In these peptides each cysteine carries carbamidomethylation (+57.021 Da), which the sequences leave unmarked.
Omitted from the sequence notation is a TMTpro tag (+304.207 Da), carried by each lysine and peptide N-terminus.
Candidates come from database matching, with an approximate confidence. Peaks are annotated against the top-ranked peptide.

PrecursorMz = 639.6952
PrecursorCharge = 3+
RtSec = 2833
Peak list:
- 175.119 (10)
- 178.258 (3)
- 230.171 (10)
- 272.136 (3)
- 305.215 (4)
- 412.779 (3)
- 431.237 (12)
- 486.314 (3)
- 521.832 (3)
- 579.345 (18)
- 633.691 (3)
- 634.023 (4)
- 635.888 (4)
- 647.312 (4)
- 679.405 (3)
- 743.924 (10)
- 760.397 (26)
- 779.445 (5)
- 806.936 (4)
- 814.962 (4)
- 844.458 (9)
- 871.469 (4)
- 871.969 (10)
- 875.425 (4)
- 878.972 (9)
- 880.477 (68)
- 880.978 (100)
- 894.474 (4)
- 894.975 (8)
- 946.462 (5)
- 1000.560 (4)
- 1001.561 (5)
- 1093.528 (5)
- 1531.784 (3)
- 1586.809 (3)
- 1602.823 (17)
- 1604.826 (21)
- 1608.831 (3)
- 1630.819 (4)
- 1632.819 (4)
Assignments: y1 = 175.119, y2-17 = 272.136, cleaved tag = 305.215, b2^2 = 412.779, y4 = 431.237, b3^2 = 486.314, b4^2 = 521.832, b5^2 = 579.345, prec-18^3 = 633.691, prec-17^3 = 634.023, b6^2 = 635.888, y6 = 647.312, b7^2 = 679.405, b8^2 = 743.924, y7 = 760.397, b9^2 = 779.445, b10^2 = 814.962, y8 = 875.425, y9 = 946.462, y10 = 1093.528
Suggested sequence: SKFADLSEAANR
Match probability: 99%
Precursor mass error: +1.3 ppm
Matched intensity: 31%
Taxon: Mus musculus
Stretches of unproven order: S1-K2

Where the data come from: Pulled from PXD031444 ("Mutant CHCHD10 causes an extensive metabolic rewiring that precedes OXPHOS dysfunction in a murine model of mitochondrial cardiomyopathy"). The sample was sourced from Mus musculus. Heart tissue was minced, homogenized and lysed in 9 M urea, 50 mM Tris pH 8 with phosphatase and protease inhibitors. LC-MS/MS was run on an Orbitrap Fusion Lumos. Sample conditions: material: heart. The peptides result from digestion with trypsin. These are HCD spectra acquired on Orbitrap Fusion Lumos.